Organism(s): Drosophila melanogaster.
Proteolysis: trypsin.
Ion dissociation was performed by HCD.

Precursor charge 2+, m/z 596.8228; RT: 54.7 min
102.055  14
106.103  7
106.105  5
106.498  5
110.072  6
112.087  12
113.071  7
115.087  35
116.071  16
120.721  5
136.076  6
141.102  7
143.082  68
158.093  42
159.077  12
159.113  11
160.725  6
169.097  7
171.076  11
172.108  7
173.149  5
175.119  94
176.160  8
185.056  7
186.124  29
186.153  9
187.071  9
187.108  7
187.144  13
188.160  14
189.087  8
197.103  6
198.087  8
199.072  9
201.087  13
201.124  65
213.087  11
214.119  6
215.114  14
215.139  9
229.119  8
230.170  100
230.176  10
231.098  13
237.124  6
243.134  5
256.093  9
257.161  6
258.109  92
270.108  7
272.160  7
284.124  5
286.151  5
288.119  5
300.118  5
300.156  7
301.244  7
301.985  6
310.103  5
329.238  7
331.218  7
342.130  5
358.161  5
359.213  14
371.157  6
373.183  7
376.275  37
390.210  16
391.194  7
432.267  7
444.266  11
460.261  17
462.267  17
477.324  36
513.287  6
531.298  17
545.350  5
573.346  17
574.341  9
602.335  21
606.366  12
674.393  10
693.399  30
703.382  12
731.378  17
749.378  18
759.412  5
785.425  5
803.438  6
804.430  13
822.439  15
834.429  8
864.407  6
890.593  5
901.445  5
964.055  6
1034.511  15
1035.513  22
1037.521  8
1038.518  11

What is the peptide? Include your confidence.
(tmt)-VDSAETSVR 99%

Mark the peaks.
Imm-E (102.06) | Imm-R-NH3 (112.09) | y1-NH3+ (158.09) | y1+ (175.12) | tag ion (230.17) | y2-NH3+ (257.16) | a1+ (301.24) | b1+ (329.24) | b2+ (444.27) | y4+ (462.27) | b3-H2O+ (513.29) | b3+ (531.30) | a4+ (574.34) | b4+ (602.34) | a5+ (703.38) | b5+ (731.38) | y7+ (749.38) | y8+ (864.41) | b7-H2O+ (901.45)

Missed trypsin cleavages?
No site was missed.

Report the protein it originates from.
Transcription factor E2F2 (E2f2, O77051), residues 28 to 36.